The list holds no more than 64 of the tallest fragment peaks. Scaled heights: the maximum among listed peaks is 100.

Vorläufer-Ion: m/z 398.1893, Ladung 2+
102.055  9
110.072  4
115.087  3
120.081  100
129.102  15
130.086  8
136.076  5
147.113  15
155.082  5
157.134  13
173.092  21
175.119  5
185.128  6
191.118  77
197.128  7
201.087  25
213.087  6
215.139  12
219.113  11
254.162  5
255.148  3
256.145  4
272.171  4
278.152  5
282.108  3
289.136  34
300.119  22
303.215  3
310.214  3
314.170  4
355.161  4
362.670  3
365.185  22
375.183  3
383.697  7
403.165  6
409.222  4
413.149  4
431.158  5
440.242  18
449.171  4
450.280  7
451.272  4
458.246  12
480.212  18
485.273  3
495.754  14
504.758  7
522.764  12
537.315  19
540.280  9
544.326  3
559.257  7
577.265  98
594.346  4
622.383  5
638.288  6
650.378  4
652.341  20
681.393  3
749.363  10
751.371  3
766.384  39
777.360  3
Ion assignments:
120.081	Imm-F
577.265	y5
191.118	a2
289.136	y5^2
300.119	int(PDS)
365.185	y3
480.212	y4
129.102	y1-H2O
147.113	y1
219.113	b2
130.086	y1-NH3
559.257	y5-H2O
213.087	int(PD)
278.152	y2
431.158	int(PDSM)
282.108	int(PDS-H2O)
362.670	y6^2
Peptide call: AFPDSMK
Reliability: confident, 99%
Precursor mass error: +1.0 ppm
Matched intensity: 54%
Bonds covered: 6 of 6
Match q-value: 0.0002
Protein match: Uncharacterized protein (Amuc_1910, B2UNK8)
Residues: 224-230
Taxon: Akkermansia muciniphila
Observed mass: 794.364 Da
Order not shown by the fragments: none
Looks chimeric with: IAELNDSFRK, 3+, precursor 398.22. Ions: b2 185.128, y2 303.215, b3 314.170, y3 450.280, y4 537.315, y5 652.341, y6 766.384

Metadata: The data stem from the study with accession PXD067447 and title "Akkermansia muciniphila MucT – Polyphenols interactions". Source organism: Akkermansia muciniphila ATCC BAA-835. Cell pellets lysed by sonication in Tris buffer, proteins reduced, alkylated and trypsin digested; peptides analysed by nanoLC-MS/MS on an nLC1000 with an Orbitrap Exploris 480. Sample conditions: strain: MucT (ATCC BAA-835); material: cells; medium: basal medium; treatment: vehicle control; time: 21 h. Cleavage enzyme: trypsin. Tandem mass spectra were obtained on Orbitrap Exploris 480 by means of HCD fragmentation.